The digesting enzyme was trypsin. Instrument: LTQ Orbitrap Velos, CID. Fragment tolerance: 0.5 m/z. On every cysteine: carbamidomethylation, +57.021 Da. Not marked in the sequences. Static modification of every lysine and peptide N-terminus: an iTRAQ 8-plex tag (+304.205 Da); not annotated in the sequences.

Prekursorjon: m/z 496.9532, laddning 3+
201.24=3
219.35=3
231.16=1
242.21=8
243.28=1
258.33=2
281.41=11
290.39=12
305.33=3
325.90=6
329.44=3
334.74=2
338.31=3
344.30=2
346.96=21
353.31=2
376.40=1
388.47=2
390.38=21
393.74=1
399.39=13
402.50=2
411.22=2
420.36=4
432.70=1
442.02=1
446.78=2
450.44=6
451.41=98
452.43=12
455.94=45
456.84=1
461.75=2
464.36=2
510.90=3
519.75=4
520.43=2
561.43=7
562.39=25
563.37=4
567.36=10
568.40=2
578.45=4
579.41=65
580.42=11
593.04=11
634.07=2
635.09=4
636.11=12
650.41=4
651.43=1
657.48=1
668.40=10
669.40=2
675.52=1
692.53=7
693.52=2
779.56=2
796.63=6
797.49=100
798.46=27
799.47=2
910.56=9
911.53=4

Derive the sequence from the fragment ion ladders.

A neutral mass of 1487.838 Da follows from the precursor at m/z 496.9532 with charge 3+.

Beginning at water plus a proton (19.018), read the y ions from the C-terminus:
y1 451.41: +432.39 = K(+304.21)
y2 579.41: +128.00 = Q
y3 692.53: +113.12 = L/I
Delta (MH+ - last y): 796.32 = residues not identified by this step

From a start of one proton (1.007), the b ions read from the N-terminal end:
b1 420.36: +419.35 = D with the terminal +304.21
b2 567.36: +147.00 = F
b3 668.40: +101.04 = T
b4 797.49: +129.09 = E
b5 910.56: +113.07 = L/I
Mass difference, last b ion to MH+ minus H2O: 560.27 = a gap that fits K(+304.21) + Q (order open)

It matches DFTELQK, which is 1487.845 Da by calculation. The masses do not tell L from I, so that choice is not read from the ladders.

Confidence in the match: 99%
Explained peaks:
y2++ 290.39
y3++ 346.96
b4-H2O++ 390.38
b4++ 399.39
b1+ 420.36
b5-H2O++ 446.78
y1+ 451.41
y1+ isotope 452.43
b5++ 455.94
b6-H2O++ 510.90
b6++ 519.75
y2-H2O+ 561.43
y2-NH3+ 562.39
y2-NH3+ isotope 563.37
b2+ 567.36
b2+ isotope 568.40
y2+ 579.41
y2+ isotope 580.42
b3-H2O+ 650.41
b3-H2O+ isotope 651.43
b3+ 668.40
b3+ isotope 669.40
y3+ 692.53
y3+ isotope 693.52
b4+ 797.49
b4+ isotope 798.46
b5+ 910.56
b5+ isotope 911.53